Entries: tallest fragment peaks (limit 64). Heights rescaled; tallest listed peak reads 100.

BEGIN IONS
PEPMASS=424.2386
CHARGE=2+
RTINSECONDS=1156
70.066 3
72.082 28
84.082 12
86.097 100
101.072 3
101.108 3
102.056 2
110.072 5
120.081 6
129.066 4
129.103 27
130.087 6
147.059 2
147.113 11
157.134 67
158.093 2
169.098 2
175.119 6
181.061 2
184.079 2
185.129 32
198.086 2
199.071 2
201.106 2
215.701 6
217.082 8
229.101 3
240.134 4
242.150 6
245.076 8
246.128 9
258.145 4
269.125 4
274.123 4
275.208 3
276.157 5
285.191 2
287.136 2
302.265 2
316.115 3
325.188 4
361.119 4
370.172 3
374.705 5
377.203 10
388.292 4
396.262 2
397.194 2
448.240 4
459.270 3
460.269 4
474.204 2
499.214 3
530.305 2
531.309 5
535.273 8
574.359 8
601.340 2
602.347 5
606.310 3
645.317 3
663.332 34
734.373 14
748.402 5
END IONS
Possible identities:
- VC(+71.04)ADLKK (confidence 0.35)
- VC(+71.04)ADIKK (confidence 0.35)
- other (confidence 0.30)
The sequence fits with Ile and with Leu.
Neutral mass: 846.463 Da
What each peak is (best match): y1 147.11 | y2 275.21 | y3 388.29 | y5 574.36 | y6 748.40 | y6 2+ 374.71 | b2 274.12 | y1-H2O 129.10 | y1-NH3 130.09 | a2 246.13 | int C(+71.04)AD 361.12 | int C(+71.04)ADL 474.20 | imm. V 72.08 | imm. K-NH3 84.08 | imm. L/I 86.10 | imm. K 101.11

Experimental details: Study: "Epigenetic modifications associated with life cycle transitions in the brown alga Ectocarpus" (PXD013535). Taxon: Ectocarpus siliculosus. The protease here was trypsin. Acquired on Q Exactive HF-X with HCD.